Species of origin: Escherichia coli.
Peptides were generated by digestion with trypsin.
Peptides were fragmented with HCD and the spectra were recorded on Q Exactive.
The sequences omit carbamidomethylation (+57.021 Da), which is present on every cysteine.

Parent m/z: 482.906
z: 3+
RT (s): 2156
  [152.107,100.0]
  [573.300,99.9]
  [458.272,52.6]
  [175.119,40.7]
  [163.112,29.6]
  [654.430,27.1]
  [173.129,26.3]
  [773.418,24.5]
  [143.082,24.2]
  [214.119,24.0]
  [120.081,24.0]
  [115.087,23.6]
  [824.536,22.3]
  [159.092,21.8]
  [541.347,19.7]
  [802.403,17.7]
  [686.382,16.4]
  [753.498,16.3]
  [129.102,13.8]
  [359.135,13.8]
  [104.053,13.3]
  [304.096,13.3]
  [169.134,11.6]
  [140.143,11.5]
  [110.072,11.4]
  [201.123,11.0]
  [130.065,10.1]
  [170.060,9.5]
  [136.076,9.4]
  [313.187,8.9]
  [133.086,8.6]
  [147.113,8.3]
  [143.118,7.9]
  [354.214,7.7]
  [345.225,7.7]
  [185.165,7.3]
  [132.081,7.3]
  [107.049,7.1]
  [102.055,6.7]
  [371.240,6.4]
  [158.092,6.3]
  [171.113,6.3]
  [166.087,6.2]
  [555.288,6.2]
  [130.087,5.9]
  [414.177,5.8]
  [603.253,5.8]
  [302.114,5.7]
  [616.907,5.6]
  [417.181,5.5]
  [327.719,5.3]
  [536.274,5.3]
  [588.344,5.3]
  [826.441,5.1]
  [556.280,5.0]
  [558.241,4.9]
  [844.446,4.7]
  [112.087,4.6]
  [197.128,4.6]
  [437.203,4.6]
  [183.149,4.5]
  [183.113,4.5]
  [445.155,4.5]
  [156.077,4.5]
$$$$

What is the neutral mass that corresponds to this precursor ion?
Mass (neutral) 1445.696 Da, computed as (m/z − 1.00728) × 3.

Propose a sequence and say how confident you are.
  WDGMLASLDSK(+68.03)R	0.99

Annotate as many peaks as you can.
  573.300 y(4)+
  458.272 y(3)+
  175.119 y(1)+
  773.418 y(6)+
  159.092 immonium W
  686.382 y(5)+
  359.135 b(3)+
  104.053 immonium M
  304.096 internal-DGM
  354.214 y(2)-NH3+
  371.240 y(2)+
  158.092 y(1)-NH3+
  555.288 y(4)-H2O+
  603.253 b(5)+
  302.114 b(2)+
  417.181 internal-DGML
  536.274 y(9)-NH3++
  826.441 y(7)-H2O+
  844.446 y(7)+
  112.087 immonium R-NH3